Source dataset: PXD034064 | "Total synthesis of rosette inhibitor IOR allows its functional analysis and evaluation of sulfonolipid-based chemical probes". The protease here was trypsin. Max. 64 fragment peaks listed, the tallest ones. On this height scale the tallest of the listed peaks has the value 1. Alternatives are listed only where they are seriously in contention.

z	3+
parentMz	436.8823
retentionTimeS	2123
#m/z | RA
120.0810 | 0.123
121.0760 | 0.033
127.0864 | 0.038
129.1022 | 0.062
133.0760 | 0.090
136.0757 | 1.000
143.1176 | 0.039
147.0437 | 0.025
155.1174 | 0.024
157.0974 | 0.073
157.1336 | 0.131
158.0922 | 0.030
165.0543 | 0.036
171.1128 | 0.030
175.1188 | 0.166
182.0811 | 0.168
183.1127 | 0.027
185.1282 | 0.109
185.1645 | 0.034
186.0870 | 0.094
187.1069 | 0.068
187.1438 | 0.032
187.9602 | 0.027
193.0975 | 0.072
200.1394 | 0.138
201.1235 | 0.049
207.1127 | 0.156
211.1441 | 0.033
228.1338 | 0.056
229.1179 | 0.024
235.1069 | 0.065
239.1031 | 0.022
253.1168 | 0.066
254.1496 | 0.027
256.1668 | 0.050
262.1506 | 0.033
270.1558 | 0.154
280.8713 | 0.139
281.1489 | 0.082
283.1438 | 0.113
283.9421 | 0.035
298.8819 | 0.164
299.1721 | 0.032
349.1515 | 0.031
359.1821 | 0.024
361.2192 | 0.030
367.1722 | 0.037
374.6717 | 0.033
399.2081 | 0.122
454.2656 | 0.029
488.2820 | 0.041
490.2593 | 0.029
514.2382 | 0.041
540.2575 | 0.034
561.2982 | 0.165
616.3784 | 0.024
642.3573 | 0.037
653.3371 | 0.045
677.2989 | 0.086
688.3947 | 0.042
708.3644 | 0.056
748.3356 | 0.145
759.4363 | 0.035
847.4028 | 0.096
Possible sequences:
* YANIVAYDHSR, probability 99%
Molecular formula: C58H85N17O18 | Monoisotopic mass: 1307.6258 Da | Error: -0.6 ppm | Bond coverage: 9 of 10 | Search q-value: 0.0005 | From protein: protein-tyrosine-phosphatase (PTSG_01317, F2TZZ9) | Location: 112-122
Annotation:
mz,ion
136.0757,Y immonium
143.1176,internal VA-CO
158.0922,y1-NH3
171.1128,internal VA
175.1188,y1
186.0870,internal AN
200.1394,internal NI-CO
207.1127,a2
228.1338,internal NI
235.1069,b2
262.1506,y2
299.1721,internal ANI
349.1515,b3
374.6717,y6^2
399.2081,y3
514.2382,y4
561.2982,b5
677.2989,y5
748.3356,y6
847.4028,y7